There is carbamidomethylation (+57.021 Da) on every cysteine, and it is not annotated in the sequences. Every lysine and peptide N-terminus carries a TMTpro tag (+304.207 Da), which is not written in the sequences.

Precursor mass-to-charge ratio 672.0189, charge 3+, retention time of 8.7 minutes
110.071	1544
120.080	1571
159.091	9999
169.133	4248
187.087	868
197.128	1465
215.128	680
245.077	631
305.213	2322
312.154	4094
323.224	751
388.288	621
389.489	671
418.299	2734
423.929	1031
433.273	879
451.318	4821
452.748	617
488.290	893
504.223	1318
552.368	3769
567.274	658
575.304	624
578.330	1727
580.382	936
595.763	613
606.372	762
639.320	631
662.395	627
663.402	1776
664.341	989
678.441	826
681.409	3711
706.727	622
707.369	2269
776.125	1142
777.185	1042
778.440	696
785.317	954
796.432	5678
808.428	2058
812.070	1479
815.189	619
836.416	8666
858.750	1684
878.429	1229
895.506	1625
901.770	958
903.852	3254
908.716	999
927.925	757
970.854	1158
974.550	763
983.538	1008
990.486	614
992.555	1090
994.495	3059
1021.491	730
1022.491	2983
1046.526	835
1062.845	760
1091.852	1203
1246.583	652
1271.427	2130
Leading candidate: LCEEWPVDETK - 0.99
Mods: only the fixed ones; Explained intensity: 60%; Protein match: Ubiquinol-cytochrome c reductase complex assembly factor 2 (UQCC2, Q9BRT2); Observed mass: 2013.035 Da; Residues the ladder does not order: none
Fragment ions:
110.071	1544 [?]
120.080	1571 [?]
159.091	9999 [imm. W]
169.133	4248 [internal PV-CO]
187.087	868 [?]
197.128	1465 [internal PV]
215.128	680 [?]
245.077	631 [internal DE]
305.213	2322 [tag ion]
312.154	4094 [internal PVD]
323.224	751 [?]
388.288	621 [?]
389.489	671 [?]
418.299	2734 [b1]
423.929	1031 [?]
433.273	879 [?]
451.318	4821 [y1]
452.748	617 [?]
488.290	893 [?]
504.223	1318 [?]
552.368	3769 [y2]
567.274	658 [?]
575.304	624 [?]
578.330	1727 [b2]
580.382	936 [?]
595.763	613 [?]
606.372	762 [?]
639.320	631 [?]
662.395	627 [?]
663.402	1776 [y3-H2O]
664.341	989 [?]
678.441	826 [?]
681.409	3711 [y3]
706.727	622 [?]
707.369	2269 [b3]
776.125	1142 [?]
777.185	1042 [?]
778.440	696 [?]
785.317	954 [?]
796.432	5678 [y4]
808.428	2058 [?]
812.070	1479 [?]
815.189	619 [?]
836.416	8666 [b4]
858.750	1684 [?]
878.429	1229 [?]
895.506	1625 [y5]
901.770	958 [?]
903.852	3254 [?]
908.716	999 [?]
927.925	757 [?]
970.854	1158 [?]
974.550	763 [y6-H2O]
983.538	1008 [?]
990.486	614 [?]
992.555	1090 [y6]
994.495	3059 [a5]
1021.491	730 [?]
1022.491	2983 [b5]
1046.526	835 [?]
1062.845	760 [?]
1091.852	1203 [?]
1246.583	652 [?]
1271.427	2130 [?]

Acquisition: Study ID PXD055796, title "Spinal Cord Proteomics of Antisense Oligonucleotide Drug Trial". Sample origin: Homo sapiens. Experimental condition: run type: fraction series; material: spinal cord tissue; extract: high-pH reversed-phase peptide fraction; fraction: 60. Digestion of the proteins employed trypsin. Instrument: Orbitrap Astral (fragmentation by HCD).